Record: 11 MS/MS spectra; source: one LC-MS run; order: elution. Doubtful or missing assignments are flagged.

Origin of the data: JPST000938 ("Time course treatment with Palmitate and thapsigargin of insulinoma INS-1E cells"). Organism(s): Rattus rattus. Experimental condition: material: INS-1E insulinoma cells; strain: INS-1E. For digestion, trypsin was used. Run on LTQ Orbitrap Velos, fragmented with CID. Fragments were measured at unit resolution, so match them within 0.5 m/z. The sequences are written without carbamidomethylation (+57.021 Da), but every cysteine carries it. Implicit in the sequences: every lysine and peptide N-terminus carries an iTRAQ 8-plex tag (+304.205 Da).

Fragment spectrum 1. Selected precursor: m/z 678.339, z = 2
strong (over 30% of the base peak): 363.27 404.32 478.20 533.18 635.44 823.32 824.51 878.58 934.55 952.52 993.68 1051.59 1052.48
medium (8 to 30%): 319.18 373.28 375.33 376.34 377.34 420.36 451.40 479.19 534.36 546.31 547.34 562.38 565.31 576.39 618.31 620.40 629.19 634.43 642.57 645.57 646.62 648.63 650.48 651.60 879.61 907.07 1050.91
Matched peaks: nothing assigned
Best match: not identified

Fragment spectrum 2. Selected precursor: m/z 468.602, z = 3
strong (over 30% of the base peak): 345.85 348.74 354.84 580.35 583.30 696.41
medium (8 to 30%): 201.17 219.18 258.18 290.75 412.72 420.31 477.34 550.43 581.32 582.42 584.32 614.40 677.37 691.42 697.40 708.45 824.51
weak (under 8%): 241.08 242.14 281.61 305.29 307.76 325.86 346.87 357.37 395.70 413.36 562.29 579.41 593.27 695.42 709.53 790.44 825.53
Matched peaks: nothing assigned
Best match: no reliable match

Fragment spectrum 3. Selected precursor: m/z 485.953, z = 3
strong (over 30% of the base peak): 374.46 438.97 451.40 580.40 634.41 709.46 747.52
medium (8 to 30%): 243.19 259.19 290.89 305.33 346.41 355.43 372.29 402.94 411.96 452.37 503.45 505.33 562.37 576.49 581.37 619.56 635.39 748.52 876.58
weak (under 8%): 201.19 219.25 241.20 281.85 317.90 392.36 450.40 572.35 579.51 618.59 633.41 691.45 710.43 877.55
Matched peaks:
* 451.40 = y1
* 580.40 = y2
* 290.89 = y2++
* 709.46 = y3
* 355.43 = y3++
* 411.96 = y4++
* 392.36 = b1
* 505.33 = b2
* 634.41 = b3
* 747.52 = b4
* 374.46 = b4++
* 876.58 = b5
* 438.97 = b5++
* 503.45 = b6++
* 562.37 = y2-H2O
* 691.45 = y3-H2O
* 402.94 = y4-H2O++
* 452.37 = y1 isotope
* 581.37 = y2 isotope
* 635.39 = b3 isotope
* 710.43 = y3 isotope
* 748.52 = b4 isotope
* 877.55 = b5 isotope
Best match: SLEIEEK, fairly confident, 90%
Modifications: only the fixed ones
Chemical formula: C50[13C]14H110N14[15N]2O21
Backbone bonds with an ion: 6 of 6
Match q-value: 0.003
Stretches of unproven order: none

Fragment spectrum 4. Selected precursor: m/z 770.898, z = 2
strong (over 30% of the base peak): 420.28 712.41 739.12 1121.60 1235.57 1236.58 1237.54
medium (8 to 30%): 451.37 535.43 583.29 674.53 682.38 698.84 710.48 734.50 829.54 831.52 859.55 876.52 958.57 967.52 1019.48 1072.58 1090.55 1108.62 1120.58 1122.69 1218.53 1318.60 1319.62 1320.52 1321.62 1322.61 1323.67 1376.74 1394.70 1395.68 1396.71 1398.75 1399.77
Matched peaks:
* 451.37 = y1
* 712.41 = y4
* 859.55 = y5
* 1121.60 = y7
* 420.28 = b1
* 535.43 = b2
* 682.38 = b3
* 829.54 = b4
* 1090.55 = b7
* 1072.58 = b7-H2O
* 1122.69 = y7 isotope
Best match: DDFFGM(+15.99)GK, leaning, 70%

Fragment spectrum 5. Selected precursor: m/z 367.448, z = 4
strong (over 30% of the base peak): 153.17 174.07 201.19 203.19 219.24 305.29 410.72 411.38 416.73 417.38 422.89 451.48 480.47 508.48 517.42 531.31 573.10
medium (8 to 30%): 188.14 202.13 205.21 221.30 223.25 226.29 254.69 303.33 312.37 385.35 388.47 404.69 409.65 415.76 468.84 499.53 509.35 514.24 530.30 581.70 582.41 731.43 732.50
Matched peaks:
* 451.48 = y3
* 226.29 = y3++
* 508.48 = y4
Best match: M(+15.99)GPAPGQGLYR, doubtful, 30%

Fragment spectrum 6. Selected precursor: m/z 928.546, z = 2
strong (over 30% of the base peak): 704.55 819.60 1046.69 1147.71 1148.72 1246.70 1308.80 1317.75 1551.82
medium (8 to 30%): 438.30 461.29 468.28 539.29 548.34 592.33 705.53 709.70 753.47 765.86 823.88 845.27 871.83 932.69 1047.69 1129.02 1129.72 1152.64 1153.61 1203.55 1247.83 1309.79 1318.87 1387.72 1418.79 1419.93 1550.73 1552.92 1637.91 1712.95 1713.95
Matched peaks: nothing assigned
Best match: no confident match

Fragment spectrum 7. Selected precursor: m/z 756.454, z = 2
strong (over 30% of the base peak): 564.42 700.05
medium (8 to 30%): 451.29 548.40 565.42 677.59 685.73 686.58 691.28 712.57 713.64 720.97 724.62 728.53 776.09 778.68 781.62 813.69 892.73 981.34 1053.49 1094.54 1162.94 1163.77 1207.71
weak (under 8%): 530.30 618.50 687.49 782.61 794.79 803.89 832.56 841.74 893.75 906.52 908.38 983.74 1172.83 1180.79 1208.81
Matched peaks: nothing assigned
Best match: unassigned

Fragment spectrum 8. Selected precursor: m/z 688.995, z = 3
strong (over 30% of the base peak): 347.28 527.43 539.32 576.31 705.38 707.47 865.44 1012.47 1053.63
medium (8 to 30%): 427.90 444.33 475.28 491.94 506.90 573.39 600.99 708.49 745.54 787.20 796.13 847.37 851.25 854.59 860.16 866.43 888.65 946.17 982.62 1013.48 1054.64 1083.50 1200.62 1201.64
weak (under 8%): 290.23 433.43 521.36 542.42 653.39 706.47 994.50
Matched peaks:
* 290.23 = y2
* 347.28 = y3
* 475.28 = y4
* 576.31 = y5
* 705.38 = y6
* 865.44 = y7
* 433.43 = y7++
* 1012.47 = y8
* 506.90 = y8++
* 1083.50 = y9
* 542.42 = y9++
* 539.32 = b2
* 707.47 = b4
* 854.59 = b5
* 427.90 = b5++
* 982.62 = b6
* 491.94 = b6++
* 1053.63 = b7
* 527.43 = b7++
* 1200.62 = b8
* 600.99 = b8++
* 745.54 = b10++
* 796.13 = b11++
* 860.16 = b12++
* 888.65 = b13++
* 946.17 = b14++
* 847.37 = y7-H2O
* 994.50 = y8-H2O
* 521.36 = b2-H2O
* 787.20 = b11-H2O++
* 851.25 = b12-H2O++
* 708.49 = b4 isotope
* 866.43 = y7 isotope
* 1013.48 = y8 isotope
* 1054.64 = b7 isotope
* 1201.64 = b8 isotope
Best match: SFPAFQAFCETQGDR, confident, 99%
Modifications: only the fixed ones
Chemical formula: C84[13C]7H133N24[15N]O28S
Backbone bonds with an ion: 12 of 14
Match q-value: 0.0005
From protein: Exosome complex component 10 (Exosc10, D4A1X2)
Stretches of unproven order: S1-F2, P3-A4

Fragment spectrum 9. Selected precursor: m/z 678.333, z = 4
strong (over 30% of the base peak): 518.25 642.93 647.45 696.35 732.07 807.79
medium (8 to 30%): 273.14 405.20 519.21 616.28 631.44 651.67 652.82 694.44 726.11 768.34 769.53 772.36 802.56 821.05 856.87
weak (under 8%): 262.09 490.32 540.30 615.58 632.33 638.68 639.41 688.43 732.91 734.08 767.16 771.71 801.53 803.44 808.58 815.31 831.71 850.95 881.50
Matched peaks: nothing assigned
Best match: none found

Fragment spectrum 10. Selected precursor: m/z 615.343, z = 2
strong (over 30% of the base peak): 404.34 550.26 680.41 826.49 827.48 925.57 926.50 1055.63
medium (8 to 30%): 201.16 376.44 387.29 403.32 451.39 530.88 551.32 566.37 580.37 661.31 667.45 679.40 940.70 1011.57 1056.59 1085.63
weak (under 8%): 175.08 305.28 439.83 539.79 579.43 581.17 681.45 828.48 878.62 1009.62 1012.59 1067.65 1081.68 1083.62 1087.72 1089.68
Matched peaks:
* 175.08 = y1
* 403.32 = y3
* 550.26 = y4
* 679.40 = y5
* 826.49 = y6
* 404.34 = b1
* 680.41 = b3
* 940.70 = b5
* 1055.63 = b6
* 661.31 = y5-H2O
* 376.44 = a1
* 681.45 = b3 isotope
* 1056.59 = b6 isotope
Best match: VFEFIDR, fairly confident, 95%
Modifications: only the fixed ones
Chemical formula: C51[13C]7H88N13[15N]O15
Backbone bonds with an ion: 6 of 6
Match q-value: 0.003
From protein: ABC-type oligopeptide transporter ABCB9 (Abcb9, Q9QYJ4)
Stretches of unproven order: none

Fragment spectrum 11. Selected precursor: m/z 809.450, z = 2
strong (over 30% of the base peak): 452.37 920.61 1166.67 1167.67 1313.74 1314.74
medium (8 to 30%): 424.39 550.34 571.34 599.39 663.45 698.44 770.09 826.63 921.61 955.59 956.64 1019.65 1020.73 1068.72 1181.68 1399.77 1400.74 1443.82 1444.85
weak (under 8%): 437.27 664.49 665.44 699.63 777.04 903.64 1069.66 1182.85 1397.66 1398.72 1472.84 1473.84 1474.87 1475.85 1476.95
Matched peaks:
* 437.27 = y3
* 550.34 = y4
* 663.45 = y5
* 920.61 = y7
* 1019.65 = y8
* 1166.67 = y9
* 452.37 = b1
* 599.39 = b2
* 698.44 = b3
* 826.63 = b4
* 955.59 = b5
* 1068.72 = b6
* 1181.68 = b7
* 1443.82 = b9
* 903.64 = y7-NH3
* 424.39 = a1
* 571.34 = a2
* 664.49 = y5 isotope
* 699.63 = b3 isotope
* 921.61 = y7 isotope
* 956.64 = b5 isotope
* 1020.73 = y8 isotope
* 1069.66 = b6 isotope
* 1167.67 = y9 isotope
* 1182.85 = b7 isotope
* 1444.85 = b9 isotope
Best match: FFVQEIIFDR, confident, 99%
Modifications: only the fixed ones
Chemical formula: C71[13C]7H116N17[15N]O19
Backbone bonds with an ion: 8 of 9
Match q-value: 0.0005
From protein: Condensin-2 complex subunit D3 (Ncapd3, A0A140UHX3)
Stretches of unproven order: F8-D9